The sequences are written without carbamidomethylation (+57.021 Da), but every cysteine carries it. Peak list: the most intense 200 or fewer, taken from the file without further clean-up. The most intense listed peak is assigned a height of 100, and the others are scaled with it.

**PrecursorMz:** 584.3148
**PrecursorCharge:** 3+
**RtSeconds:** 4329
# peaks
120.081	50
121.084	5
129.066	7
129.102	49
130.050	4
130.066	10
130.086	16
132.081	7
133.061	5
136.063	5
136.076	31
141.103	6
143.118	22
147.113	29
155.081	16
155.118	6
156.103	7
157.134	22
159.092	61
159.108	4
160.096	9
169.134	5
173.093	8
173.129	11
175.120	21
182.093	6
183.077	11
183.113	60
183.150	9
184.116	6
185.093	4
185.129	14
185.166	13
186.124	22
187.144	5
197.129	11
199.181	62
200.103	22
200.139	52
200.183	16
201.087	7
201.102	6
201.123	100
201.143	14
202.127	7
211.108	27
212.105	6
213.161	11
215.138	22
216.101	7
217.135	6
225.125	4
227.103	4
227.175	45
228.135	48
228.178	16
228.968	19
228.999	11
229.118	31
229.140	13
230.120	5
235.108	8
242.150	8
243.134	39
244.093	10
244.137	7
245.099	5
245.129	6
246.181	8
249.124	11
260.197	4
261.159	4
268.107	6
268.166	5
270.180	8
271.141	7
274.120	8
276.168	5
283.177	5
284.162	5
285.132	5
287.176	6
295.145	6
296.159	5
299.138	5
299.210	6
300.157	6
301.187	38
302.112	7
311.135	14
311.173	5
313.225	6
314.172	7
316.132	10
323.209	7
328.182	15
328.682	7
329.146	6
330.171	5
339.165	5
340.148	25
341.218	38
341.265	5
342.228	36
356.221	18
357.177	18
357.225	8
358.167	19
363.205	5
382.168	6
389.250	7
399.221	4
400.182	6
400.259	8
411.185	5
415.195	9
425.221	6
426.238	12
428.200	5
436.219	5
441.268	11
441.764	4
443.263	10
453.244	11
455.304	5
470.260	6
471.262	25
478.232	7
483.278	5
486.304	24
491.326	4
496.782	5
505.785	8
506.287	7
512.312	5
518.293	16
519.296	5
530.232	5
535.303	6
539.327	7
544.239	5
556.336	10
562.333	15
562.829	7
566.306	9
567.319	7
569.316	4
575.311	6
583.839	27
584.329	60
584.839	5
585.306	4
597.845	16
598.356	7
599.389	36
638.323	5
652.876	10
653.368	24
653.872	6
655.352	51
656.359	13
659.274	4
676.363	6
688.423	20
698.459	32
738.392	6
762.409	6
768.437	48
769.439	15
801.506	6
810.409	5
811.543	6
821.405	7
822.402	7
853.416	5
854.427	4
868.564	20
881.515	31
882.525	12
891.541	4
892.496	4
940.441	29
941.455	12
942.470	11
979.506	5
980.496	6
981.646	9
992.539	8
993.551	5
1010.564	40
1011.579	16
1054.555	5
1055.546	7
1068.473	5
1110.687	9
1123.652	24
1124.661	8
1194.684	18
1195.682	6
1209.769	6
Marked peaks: 201.123: a2 | 655.352: y5 | 768.437: y6 | 1010.564: y8 | 229.118: b2 | 881.515: y7 | 211.108: b2-18 | 340.148: b3-18 | 1123.652: y9 | 653.368: y11-17^2 | 186.124: y3-18^2 | 175.120: y1 | 358.167: b3 | 356.221: int(LQ[+0.9840]I) | 1194.684: y10 | 518.293: y4 | 597.845: y10^2 | 328.182: y5^2 | 562.333: y9^2 | 769.439: y6 iso1 | 311.135: int(EAQ-18) | 656.359: y5 iso1 | 882.525: y7 iso1 | 441.268: y7^2 | 652.876: y11-18^2 | 357.225: int(LQ[+0.9840]I) iso1 | 1124.661: y9 iso1 | 505.785: y8^2 | 992.539: y8-18 | 389.250: y3 | 506.287: y8^2 iso1 | 328.682: y5^2 iso1 | 202.127: a2 iso1 | 271.141: int(AQA) | 314.172: int(ALQ[+0.9840]) | 1195.682: y10 iso1 | 400.182: int(EAQA) | 329.146: int(EAQ) | 653.872: y11-17^2 iso1 | 300.157: int(VEA) | 738.392: b13^2 | 330.171: a3 | 230.120: b2 iso1 | 411.185: b4-18 | 638.323: y5-17 | 276.168: y2 | 519.296: y4 iso1 | 496.782: y8-18^2 | 993.551: y8-18 iso1
Proposed peptides:
#1 EVEAQALQ[+0.9840]IIHELTR 0.99
Chemical formula: C76H127N21O26
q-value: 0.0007
Observed mass: 1749.923 Da
Residues the ladder does not order: E1-V2, A4-Q5

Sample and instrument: Sample details: organism: Metallosphaera javensis; material: whole cells; treatment: none (host monoculture). Protease: trypsin. Precursors were fragmented using HCD; instrument: Orbitrap Exploris 480.